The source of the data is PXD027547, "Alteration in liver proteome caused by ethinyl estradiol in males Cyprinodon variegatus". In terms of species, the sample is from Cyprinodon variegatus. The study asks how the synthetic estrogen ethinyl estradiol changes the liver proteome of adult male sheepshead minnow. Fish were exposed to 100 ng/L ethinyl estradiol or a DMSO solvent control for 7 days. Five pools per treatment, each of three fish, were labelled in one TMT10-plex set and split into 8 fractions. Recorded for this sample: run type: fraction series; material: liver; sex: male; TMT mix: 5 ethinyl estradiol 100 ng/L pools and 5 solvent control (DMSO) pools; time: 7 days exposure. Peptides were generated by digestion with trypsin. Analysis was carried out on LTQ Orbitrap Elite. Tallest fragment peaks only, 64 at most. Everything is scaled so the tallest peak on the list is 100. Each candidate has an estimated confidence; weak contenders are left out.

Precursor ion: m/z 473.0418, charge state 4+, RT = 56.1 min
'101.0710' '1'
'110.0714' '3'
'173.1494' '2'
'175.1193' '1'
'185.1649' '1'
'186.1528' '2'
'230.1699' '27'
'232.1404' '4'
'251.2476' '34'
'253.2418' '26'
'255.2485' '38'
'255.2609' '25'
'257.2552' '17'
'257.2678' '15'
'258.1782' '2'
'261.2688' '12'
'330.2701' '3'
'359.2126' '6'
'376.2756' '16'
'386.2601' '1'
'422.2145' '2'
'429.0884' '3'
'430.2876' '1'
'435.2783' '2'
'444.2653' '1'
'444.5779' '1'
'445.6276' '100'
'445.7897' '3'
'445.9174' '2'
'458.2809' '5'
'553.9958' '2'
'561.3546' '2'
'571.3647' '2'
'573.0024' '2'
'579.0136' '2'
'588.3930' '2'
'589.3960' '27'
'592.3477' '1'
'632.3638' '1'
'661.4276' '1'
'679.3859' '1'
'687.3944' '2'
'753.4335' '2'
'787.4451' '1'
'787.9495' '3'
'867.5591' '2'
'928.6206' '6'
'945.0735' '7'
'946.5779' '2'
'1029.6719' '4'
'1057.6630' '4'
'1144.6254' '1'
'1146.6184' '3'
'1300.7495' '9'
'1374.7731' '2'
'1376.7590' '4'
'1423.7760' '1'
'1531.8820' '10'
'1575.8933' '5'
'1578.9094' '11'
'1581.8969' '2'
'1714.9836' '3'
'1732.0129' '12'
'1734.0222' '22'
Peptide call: (tmt)-EVLK(tmt)EQDGRK(tmt)
Assignment confidence: very strong
Chemical formula: C74[13C]12H148N19[15N]3O24
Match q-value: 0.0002
Observed mass: 1888.138 Da
Residues the ladder does not order: Q6-D7
What each peak is: 230.1699 [cleaved tag], 589.3960 [y3], 376.2756 [y1], 1300.7495 [b7], 945.0735 [p²⁺], 928.6206 [b4], 359.2126 [b1], 458.2809 [b2], 1029.6719 [a5], 1057.6630 [b5], 571.3647 [b3], 687.3944 [y4-NH3], 258.1782 [y2-NH3²⁺], 679.3859 [b8²⁺], 101.0710 [imm Q], 430.2876 [a2]